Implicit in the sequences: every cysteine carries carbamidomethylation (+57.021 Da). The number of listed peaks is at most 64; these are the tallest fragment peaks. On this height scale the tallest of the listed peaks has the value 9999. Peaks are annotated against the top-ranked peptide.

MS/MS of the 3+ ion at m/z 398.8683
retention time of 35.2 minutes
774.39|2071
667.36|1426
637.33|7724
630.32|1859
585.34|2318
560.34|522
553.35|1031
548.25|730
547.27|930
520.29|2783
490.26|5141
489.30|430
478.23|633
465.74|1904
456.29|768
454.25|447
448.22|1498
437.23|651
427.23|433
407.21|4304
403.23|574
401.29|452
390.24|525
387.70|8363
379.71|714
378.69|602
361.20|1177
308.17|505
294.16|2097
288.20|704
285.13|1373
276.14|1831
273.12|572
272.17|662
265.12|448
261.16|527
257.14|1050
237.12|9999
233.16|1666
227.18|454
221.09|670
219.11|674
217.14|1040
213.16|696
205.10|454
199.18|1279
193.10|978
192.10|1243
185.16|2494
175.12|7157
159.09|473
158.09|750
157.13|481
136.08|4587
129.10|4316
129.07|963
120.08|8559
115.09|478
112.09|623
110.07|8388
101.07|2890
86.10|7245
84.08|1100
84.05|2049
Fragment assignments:
- imm L/I, 86.10
- imm H, 110.07
- imm R-NH3, 112.09
- imm F, 120.08
- imm Y, 136.08
- y1-NH3+, 158.09
- y1+, 175.12
- int YG-CO, 193.10
- int YG, 221.09
- a2+, 237.12
- int HF-CO, 257.14
- b2+, 265.12
- y2-NH3+, 273.12
- int HF, 285.13
- int GVH, 294.16
- y6-H2O++, 378.69
- y6++, 387.70
- y3+, 403.23
- y7++, 437.23
- y8++, 465.74
- y4+, 490.26
- y9++, 547.27
- y5+, 637.33
- y6+, 774.39
Match: TYGVHFSIDR
Confidence: 99%
Chemical formula: C54H79N15O16
Theoretical neutral mass: 1193.5829 Da
Bond coverage: 8 of 9
Protein match: YbjN domain-containing protein (FRAAL0949, Q0RS50)
Position in protein: 87-96
Taxon: Frankia alni
Apparently also in the isolation window: IAANGPLAVAATK/3 at m/z 399.57, with y4+ 390.24, b5+ 427.23, y5+ 489.30, y6+ 560.34

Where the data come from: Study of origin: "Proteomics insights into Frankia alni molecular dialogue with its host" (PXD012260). Sample source (organism): Frankia alni ACN14a. Experimental condition: strain: ACN14a. Peptides were produced with trypsin as the protease. The instrument in this experiment was Q Exactive.